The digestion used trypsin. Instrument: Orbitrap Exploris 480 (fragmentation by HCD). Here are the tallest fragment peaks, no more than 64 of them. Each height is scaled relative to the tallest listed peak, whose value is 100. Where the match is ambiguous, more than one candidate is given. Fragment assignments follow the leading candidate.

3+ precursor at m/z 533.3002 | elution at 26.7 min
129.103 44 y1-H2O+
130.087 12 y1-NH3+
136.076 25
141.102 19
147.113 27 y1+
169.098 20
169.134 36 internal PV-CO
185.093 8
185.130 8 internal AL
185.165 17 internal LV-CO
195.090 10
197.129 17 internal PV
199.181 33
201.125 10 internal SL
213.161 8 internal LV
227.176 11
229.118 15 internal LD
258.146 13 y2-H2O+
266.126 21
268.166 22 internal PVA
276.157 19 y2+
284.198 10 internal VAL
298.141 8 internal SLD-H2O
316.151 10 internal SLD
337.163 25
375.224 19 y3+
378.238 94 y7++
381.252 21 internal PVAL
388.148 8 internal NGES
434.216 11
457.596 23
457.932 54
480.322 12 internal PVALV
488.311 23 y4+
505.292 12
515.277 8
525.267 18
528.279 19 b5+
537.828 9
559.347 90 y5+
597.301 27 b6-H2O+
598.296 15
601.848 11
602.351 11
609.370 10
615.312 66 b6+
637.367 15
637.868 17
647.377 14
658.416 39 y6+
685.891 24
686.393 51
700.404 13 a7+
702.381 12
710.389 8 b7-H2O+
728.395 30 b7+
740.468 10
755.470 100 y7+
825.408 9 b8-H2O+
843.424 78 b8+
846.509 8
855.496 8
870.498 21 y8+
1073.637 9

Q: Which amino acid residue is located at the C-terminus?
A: Lysine, symbol K.

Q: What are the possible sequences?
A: KVNGESLDPVALVEK - 0.99